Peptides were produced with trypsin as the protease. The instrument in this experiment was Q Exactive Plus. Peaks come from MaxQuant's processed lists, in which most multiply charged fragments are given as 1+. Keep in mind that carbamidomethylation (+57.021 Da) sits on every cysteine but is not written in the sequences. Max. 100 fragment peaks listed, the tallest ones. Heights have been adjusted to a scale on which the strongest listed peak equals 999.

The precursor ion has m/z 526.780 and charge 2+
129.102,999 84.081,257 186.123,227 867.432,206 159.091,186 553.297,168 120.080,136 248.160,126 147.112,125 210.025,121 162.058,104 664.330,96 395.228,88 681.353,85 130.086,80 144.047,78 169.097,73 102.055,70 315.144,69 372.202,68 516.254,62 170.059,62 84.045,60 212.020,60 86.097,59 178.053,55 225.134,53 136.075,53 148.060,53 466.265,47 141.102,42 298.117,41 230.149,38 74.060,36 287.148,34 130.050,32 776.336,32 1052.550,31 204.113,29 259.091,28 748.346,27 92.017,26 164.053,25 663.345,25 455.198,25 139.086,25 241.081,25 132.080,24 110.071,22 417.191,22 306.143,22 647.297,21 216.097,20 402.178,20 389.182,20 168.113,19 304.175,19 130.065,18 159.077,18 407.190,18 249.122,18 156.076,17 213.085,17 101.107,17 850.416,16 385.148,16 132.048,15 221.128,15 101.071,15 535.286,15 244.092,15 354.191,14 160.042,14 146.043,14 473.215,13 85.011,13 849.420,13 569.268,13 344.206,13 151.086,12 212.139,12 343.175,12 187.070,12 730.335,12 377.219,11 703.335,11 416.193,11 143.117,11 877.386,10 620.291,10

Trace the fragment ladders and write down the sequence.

Precursor at m/z 526.780 and 2+, hence neutral mass 1051.545 Da.

The y series goes from the C-terminus, and its starting value is water plus a proton (19.018):
y1 147.112: +128.094 = K
y2 248.160: +101.048 = T
y3 395.228: +147.068 = F
y4 466.265: +71.037 = A
y5 553.297: +87.032 = S
y6 681.353: +128.056 = Q
y7 867.432: +186.079 = W
The whole peptide (MH+) lies 185.12 above the last y ion, matching a gap that may be G + K (this step gives no order)

b ladder, starting at 1.007 for a proton, read from the N-terminus:
b2 186.123: +185.116 = a gap that may be G + K (this step gives no order)
b3 372.202: +186.079 = W

Reading, N- to C-terminus: (185.116 Da)WQSAFTK (unresolved stretches are given as masses).

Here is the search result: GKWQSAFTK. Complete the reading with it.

185.116 = GK (calculated 185.116)
The peptide's calculated mass is 1051.545 Da.

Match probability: 99%
Interpreted peaks: 147.112 -> y1+; 248.160 -> y2+; 395.228 -> y3+; 466.265 -> y4+; 553.297 -> y5+; 681.353 -> y6+; 867.432 -> y7+; 186.123 -> b2+; 372.202 -> b3+; 129.102 -> y1-H2O+; 130.086 -> y1-NH3+; 230.149 -> y2-H2O+; 377.219 -> y3-H2O+; 535.286 -> y5-H2O+; 663.345 -> y6-H2O+; 664.330 -> y6-NH3+; 849.420 -> y7-H2O+; 168.113 -> b2-H2O+; 169.097 -> b2-NH3+; 354.191 -> b3-H2O+; 344.206 -> a3+; 1052.550 -> precursor+; 306.143 -> int(SAF); 402.178 -> int(WQS); 407.190 -> int(SAFT); 473.215 -> int(WQSA); 74.060 -> Imm-T; 84.045 -> Imm-Q-NH3; 84.081 -> Imm-K-NH3; 101.071 -> Imm-Q; 101.107 -> Imm-K; 120.080 -> Imm-F; 159.091 -> Imm-W